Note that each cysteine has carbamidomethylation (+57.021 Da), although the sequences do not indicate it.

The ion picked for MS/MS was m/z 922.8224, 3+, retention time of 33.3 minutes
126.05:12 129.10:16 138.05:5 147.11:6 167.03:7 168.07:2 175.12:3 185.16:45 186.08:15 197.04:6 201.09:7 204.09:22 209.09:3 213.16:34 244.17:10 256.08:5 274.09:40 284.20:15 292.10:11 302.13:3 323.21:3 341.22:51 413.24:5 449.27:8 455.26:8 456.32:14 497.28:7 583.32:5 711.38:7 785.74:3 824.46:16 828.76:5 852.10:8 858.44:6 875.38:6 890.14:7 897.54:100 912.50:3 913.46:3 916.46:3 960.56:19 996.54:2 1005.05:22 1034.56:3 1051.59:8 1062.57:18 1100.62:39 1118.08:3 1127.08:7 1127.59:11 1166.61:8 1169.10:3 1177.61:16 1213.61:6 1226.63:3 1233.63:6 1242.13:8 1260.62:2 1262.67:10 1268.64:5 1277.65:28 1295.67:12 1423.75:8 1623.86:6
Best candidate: VIAETEN(+0.98)GKTVTVKEDQVLQQNPPK
Confidence in the match: 0.99
PTMs: deamidation on N7; Elemental formula: C119H200N32O43; Theoretical neutral mass: 2765.4447 Da; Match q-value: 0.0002; From protein: Myosin-6 (MYH6, P13533); Residues: 59-83; Taxon: Homo sapiens; Measured neutral mass: 2765.445 Da
Assignments:
126.05 12 unknown
129.10 16 y1-H2O
138.05 5 unknown
147.11 6 y1
167.03 7 unknown
168.07 2 unknown
175.12 3 unknown
185.16 45 a2
186.08 15 unknown
197.04 6 unknown
201.09 7 int. AE
204.09 22 unknown
209.09 3 unknown
213.16 34 b2
244.17 10 y2
256.08 5 unknown
274.09 40 unknown
284.20 15 b3
292.10 11 unknown
302.13 3 int. AET
323.21 3 y3-H2O
341.22 51 y3
413.24 5 b4
449.27 8 unknown
455.26 8 y4
456.32 14 unknown
497.28 7 unknown
583.32 5 y5
711.38 7 y6
785.74 3 unknown
824.46 16 y7
828.76 5 unknown
852.10 8 y23^3
858.44 6 b16^2
875.38 6 unknown
890.14 7 unknown
897.54 100 unknown
912.50 3 y16^2
913.46 3 b17-H2O^2
916.46 3 unknown
960.56 19 unknown
996.54 2 y18-NH3^2
1005.05 22 y18^2
1034.56 3 y9-NH3
1051.59 8 y9
1062.57 18 y19^2
1100.62 39 unknown
1118.08 3 y20-H2O^2
1127.08 7 y20^2
1127.59 11 y20^2 13C
1166.61 8 y10
1169.10 3 y21-NH3^2
1177.61 16 y21^2
1213.61 6 b22^2
1226.63 3 b12-H2O
1233.63 6 y22-NH3^2
1242.13 8 y22^2
1260.62 2 unknown
1262.67 10 unknown
1268.64 5 y23-H2O^2
1277.65 28 y23^2
1295.67 12 y11
1423.75 8 y12
1623.86 6 y14

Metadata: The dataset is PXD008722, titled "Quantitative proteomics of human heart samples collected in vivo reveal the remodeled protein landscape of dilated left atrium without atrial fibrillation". Organism of origin: Homo sapiens. Enzyme: trypsin. Acquired on Q Exactive with HCD.